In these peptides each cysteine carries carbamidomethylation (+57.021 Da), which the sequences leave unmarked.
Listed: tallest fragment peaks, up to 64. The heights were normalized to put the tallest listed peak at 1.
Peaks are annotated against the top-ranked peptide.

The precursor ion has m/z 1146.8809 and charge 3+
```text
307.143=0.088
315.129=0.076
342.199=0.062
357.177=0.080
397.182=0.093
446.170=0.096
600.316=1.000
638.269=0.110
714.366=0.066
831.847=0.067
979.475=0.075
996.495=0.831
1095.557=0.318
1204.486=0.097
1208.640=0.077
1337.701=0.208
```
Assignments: 307.143 [y2 +CK] | 600.316 [y5 +PPV] | 714.366 [y6 +N] | 996.495 [y9 +PNA] | 1095.557 [y10 +V] | 1208.640 [y11 +I] | 1337.701 [y12 +E] | 315.129 [b3 +QGE] | 446.170 [b4 +M] | 1204.486 [b12] | 979.475 [y9-NH3] | 342.199 [internal LDL] | 357.177 [internal PTAS] | 397.182 [internal PNAN]
Candidate peptides:
  QGEMPTASAMEAAEEAGLDLVEIVPNANPPVCK, probability 0.90
PTMs: only the fixed ones
Precursor mass error: +1.6 ppm
Explained intensity: 95%
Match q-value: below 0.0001
Source protein: Translation initiation factor IF-3 (infC, B8H312)
Species: Caulobacter vibrioides
Neutral mass: 3437.621 Da
Order not fixed by the main ion series: Q1-E3, P5-A12, A13-V21, P25-A27, P29-V31, C32-K33

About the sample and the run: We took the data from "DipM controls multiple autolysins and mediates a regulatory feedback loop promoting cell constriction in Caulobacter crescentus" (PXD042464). Sample organism: Caulobacter vibrioides. Sample conditions: strain: NA1000 derivative; material: cells; extract: anti-FLAG co-immunoprecipitation after formaldehyde crosslinking. Peptides were produced with trypsin as the protease. Precursors were fragmented using HCD; instrument: Q Exactive Plus.